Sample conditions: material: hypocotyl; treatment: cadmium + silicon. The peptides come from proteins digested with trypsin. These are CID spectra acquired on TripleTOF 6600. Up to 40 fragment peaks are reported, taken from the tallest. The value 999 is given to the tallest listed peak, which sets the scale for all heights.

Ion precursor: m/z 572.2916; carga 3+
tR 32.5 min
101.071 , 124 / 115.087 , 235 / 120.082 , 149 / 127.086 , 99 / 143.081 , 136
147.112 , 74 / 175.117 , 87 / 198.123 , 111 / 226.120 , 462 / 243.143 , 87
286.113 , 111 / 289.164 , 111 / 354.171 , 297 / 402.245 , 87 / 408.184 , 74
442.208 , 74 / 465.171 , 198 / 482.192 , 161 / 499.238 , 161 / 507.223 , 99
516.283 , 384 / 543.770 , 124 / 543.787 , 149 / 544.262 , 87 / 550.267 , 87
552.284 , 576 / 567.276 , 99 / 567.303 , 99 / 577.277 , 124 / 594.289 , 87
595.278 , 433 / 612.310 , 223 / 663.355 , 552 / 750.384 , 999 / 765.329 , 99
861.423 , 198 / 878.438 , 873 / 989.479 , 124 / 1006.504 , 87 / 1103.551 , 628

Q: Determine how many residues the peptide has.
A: Length: 16 residues.

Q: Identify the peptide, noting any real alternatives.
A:
1. AAANNGIPQQSFNLNR - 99%

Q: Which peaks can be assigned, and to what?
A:
750.384 y6+
878.438 y7+
1103.551 y9+
552.284 y9++
663.355 y5+
226.120 int PQ
595.278 b7-NH3+
516.283 y4+
115.087 a2+
612.310 b7+
861.423 y7-NH3+
482.192 b6-NH3+
120.082 imm F
143.081 b2+
101.071 imm Q
543.770 y9-NH3++
989.479 y8-NH3+
198.123 int PQ-CO
286.113 int NNG
289.164 y2+
175.117 y1+
402.245 y3+
594.289 b7-H2O+
1006.504 y8+
442.208 b5+

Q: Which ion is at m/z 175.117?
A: The peak at m/z 175.117 comes from y1+, that is, the last residue (R), charge 1+.